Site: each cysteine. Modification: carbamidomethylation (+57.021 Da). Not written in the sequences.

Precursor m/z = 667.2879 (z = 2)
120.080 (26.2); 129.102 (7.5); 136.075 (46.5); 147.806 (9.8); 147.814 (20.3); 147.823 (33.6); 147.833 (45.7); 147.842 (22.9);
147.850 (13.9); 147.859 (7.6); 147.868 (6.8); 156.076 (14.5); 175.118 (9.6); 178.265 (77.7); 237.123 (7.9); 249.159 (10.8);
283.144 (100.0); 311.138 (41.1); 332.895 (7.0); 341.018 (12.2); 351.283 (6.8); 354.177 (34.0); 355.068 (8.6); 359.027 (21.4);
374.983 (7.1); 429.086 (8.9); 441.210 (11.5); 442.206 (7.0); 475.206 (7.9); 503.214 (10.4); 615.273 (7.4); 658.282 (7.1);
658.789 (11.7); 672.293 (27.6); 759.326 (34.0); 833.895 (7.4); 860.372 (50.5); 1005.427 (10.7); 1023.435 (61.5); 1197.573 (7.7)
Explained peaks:
y(1) +H: 156.08
y(3) +PT: 354.18
y(4) +S: 441.21
y(6) +SS: 615.27
y(7) +G: 672.29
y(8) +S: 759.33
y(9) +T: 860.37
y(10) +Y: 1023.44
b(2) +FY: 311.14
y(10)-H2O: 1005.43
y(10)-H2O++: 503.21
a(2): 283.14
precursor-H2O++: 658.28
immonium F: 120.08
immonium Y: 136.08
Call: FYYTSGSSSPTH
Confidence in the match: 99%
PTMs: none; Monoisotopic mass: 1332.5622 Da; Mass error: -0.7 ppm; Matched intensity: 55%; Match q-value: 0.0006; Protein: Claudin (CLDN11, A0A8I5NFZ2); Location: 190-201; Neutral mass: 1332.561 Da; Cleavage: one end was not made by the enzyme

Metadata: Baboons were injected in the striatum with small or large alpha-synuclein proteopathic seeds purified from Parkinson's disease brains to study prion-like spreading in primates. Proteomics of the putamen (local) and entorhinal cortex (distant) was performed to assess temporal and spatial responses to seed injection. Proteins were digested with trypsin. The instrument in this experiment was Orbitrap Fusion Lumos; ions were fragmented by HCD.